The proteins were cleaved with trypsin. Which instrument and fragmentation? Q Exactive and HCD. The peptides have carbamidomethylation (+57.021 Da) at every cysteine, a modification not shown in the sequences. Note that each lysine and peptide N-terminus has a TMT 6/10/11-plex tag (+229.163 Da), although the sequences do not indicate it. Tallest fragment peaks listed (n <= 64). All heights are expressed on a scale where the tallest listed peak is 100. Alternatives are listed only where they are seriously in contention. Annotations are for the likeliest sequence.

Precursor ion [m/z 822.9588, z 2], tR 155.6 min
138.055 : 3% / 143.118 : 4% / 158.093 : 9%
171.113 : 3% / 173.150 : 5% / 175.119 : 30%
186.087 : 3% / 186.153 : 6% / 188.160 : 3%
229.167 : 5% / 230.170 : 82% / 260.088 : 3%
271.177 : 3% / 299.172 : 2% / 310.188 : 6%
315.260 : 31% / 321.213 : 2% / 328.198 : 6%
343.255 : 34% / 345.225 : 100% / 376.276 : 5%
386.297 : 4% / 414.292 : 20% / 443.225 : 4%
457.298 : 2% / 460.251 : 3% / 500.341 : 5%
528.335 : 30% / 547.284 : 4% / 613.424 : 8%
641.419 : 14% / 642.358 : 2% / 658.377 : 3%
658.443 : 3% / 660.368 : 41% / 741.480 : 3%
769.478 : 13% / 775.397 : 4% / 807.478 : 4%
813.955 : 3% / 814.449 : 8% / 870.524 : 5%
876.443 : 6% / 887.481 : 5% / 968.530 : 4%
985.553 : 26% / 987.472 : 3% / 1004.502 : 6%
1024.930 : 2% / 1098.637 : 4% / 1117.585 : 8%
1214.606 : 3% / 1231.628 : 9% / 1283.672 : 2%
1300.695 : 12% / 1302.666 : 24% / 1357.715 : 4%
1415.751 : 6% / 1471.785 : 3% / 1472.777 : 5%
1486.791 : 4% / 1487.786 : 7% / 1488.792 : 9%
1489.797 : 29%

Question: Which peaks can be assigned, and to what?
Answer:
ion	m/z
y1	175.119
y3	345.225
y4	460.251
y5	547.284
y6	660.368
y7	775.397
y8	876.443
y9	1004.502
y10	1117.585
y11	1231.628
y12	1302.666
b1	343.255
b2	414.292
b3	528.335
b4	641.419
b5	769.478
b6	870.524
b7	985.553
b8	1098.637
b10	1300.695
b11	1357.715
y1-NH3	158.093
y2-NH3	271.177
y3-NH3	328.198
y4-NH3	443.225
y6-H2O	642.358
y9-NH3	987.472
y11-NH3	1214.606
b7-NH3	968.530
b10-NH3	1283.672
a1	315.260
a2	386.297
a3	500.341
a4	613.424
a5	741.480
precursor-H2O++	813.955
precursor-NH3++	814.449
internal GL-CO	143.118
internal GL	171.113
internal AN	186.087
internal SDG	260.088
internal ANL	299.172
whole tag	230.170

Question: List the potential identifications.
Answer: IANLQTDLSDGLR - 99%